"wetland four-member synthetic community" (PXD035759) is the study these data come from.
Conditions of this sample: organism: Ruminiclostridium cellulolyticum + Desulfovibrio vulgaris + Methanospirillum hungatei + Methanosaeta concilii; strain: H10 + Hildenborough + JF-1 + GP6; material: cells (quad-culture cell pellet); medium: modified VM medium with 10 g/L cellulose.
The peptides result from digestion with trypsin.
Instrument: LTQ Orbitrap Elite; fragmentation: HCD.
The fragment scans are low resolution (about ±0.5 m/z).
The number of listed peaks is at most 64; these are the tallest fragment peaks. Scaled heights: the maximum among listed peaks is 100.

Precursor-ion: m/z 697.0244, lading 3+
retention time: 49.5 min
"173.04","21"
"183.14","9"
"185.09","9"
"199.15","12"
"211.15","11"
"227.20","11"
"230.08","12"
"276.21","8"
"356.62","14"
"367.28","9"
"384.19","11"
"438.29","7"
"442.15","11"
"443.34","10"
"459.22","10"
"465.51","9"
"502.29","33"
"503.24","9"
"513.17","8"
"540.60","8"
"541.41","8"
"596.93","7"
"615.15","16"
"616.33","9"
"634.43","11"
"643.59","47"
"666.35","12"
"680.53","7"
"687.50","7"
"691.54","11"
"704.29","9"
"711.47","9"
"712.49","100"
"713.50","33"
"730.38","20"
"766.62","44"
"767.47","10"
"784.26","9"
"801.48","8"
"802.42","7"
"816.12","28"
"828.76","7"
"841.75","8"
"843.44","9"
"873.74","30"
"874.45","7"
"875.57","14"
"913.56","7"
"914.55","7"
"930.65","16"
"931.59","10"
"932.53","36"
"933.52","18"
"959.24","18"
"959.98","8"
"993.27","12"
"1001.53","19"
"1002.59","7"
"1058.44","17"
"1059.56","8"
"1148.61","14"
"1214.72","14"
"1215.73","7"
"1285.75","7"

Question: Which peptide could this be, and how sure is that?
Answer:
#1 ILTDPFNEQVGYPLPETR - secure

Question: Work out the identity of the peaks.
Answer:
199.15	a2
227.20	b2
276.21	y2
438.29	y7++
502.29	y4
503.24	y4 isotope
680.53	b12-H2O++
687.50	b6
712.49	y6
713.50	y6 isotope
766.62	y13-H2O++
801.48	b7
875.57	y7
913.56	b8-NH3
914.55	y8-H2O
930.65	b8
931.59	b8 isotope
932.53	y8
933.52	y8 isotope
1058.44	b9
1059.56	b9 isotope
1214.72	b11
1215.73	b11 isotope

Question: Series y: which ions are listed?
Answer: y2, y4, y6, y7 and y8.

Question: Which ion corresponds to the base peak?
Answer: m/z 712.49 is identified as y6, representing the last 6 residues (PLPETR), charge 1+.

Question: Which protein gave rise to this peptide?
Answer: Zn-dependent hydrolase of the beta-lactamase fold protein (Ccel_1093, B8HZV2, Ruminiclostridium cellulolyticum), residues 21 to 38.